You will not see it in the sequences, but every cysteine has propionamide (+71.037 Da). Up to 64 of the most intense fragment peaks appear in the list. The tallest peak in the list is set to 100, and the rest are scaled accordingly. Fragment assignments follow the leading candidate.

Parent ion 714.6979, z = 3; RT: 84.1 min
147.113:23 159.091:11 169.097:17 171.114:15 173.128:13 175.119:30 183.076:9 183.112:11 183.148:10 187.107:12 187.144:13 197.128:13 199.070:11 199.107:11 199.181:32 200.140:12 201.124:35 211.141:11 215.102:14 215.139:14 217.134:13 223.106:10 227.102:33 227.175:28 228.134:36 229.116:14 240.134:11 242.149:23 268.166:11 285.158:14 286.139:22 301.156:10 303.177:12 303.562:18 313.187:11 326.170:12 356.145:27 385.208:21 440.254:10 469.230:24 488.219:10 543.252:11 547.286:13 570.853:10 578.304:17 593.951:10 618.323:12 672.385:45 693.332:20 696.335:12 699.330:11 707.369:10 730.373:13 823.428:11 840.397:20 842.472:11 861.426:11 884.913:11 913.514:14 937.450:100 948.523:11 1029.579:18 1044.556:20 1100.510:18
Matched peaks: 175.119 [y1], 199.181 [a2], 227.175 [b2], 242.149 [internal AAV], 303.177 [y3], 313.187 [internal AAVA], 469.230 [y8^2], 578.304 [y5], 693.332 [y6], 840.397 [y7], 937.450 [y8], 1100.510 [y9]
Peptide: ILAAVASSISEYPFDFQGAR
Assignment confidence: 0.90
Competing matches: none
PTMs: none
Calculated monoisotopic mass: 2141.0793 Da
Source protein: Ectonucleoside triphosphate diphosphohydrolase 1 (ENTPD1, O18956)
Location: 148-167
Order not shown by the fragments: A3-E11, F16-Q17, G18-A19

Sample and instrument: The specimen is from Bos taurus. Recorded for this sample: strain: German Holstein; material: kidney cortex and medulla; medium: total mixed ration, 15% crude protein. The protease here was trypsin. The instrument was Q Exactive HF.